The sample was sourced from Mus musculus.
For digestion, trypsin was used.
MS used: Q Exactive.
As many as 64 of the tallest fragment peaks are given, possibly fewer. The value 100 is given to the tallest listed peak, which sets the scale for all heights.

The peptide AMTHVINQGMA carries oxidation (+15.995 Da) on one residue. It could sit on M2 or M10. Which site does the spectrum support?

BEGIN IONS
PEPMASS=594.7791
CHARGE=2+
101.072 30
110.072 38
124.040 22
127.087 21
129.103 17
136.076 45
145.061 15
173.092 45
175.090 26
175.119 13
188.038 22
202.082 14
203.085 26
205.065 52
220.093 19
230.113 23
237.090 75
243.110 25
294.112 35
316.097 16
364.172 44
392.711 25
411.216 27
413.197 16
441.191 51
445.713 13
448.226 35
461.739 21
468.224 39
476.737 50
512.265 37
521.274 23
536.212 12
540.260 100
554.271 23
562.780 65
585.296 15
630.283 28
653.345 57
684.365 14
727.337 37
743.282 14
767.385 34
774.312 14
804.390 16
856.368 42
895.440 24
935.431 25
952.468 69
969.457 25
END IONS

Fits M10, not M2: y2 at 237.090, b5 at 540.260 and b6 at 653.345. Site assignment: M10 (AMTHVINQGM[+15.9949]A).

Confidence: near certain
Identified fragments:
mz,ion
237.09,y2
294.11,y3
536.21,y5
203.09,b2
441.19,b4
540.26,b5
653.35,b6
767.39,b7
895.44,b8
448.23,b8²⁺
952.47,b9
476.74,b9²⁺
173.09,y2-CH4SO
230.11,y3-CH4SO
585.30,y6-CH4SO
684.37,y7-CH4SO
935.43,b9-NH3
468.22,b9-NH3²⁺
175.09,a2
413.20,a4
512.27,a5
562.78,parent-CH4SO²⁺
205.07,internal-GM[+15.9949]
243.11,internal-NQ
101.07,Imm-Q
110.07,Imm-H